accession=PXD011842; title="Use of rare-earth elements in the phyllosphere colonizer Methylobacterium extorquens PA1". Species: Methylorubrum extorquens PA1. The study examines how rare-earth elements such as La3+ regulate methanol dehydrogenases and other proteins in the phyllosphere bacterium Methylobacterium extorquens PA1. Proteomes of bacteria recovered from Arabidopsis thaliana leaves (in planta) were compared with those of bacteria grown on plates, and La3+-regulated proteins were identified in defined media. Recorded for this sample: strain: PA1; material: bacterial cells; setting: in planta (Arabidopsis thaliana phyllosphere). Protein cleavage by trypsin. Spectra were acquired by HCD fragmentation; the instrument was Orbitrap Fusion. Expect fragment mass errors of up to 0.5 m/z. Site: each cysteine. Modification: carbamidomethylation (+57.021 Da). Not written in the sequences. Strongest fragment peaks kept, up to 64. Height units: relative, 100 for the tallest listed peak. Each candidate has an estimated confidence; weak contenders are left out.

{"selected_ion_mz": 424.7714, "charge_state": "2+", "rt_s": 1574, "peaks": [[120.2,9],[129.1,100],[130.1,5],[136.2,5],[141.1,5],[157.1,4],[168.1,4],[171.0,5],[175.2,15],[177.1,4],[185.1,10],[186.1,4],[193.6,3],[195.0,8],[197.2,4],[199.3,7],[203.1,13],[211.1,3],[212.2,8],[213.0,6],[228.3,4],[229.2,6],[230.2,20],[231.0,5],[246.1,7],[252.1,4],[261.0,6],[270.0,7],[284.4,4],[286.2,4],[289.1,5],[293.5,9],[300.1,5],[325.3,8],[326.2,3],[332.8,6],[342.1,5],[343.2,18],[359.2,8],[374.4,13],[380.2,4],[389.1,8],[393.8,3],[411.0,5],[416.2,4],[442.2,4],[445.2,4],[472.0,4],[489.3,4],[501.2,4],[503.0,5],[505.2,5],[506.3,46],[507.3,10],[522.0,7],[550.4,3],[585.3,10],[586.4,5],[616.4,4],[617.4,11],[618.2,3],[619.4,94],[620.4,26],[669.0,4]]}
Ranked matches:
#1 TKLFIAR: high
Modifications: none
Molecular formula: C40H69N11O9
Precursor error: +0.3 ppm
Matched intensity: 47%
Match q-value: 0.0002
Observed mass: 847.528 Da
Peak annotations: Imm-F = 120.2, y1-H2O = 157.1, y1 = 175.2, b2-H2O = 212.2, b2 = 230.2, y2 = 246.1, b3-H2O = 325.3, b3 = 343.2, y3 = 359.2, y6²⁺ = 374.4, y4-NH3 = 489.3, y4 = 506.3, y4 isotope = 507.3, b5-H2O = 585.3, y5 = 619.4, y5 isotope = 620.4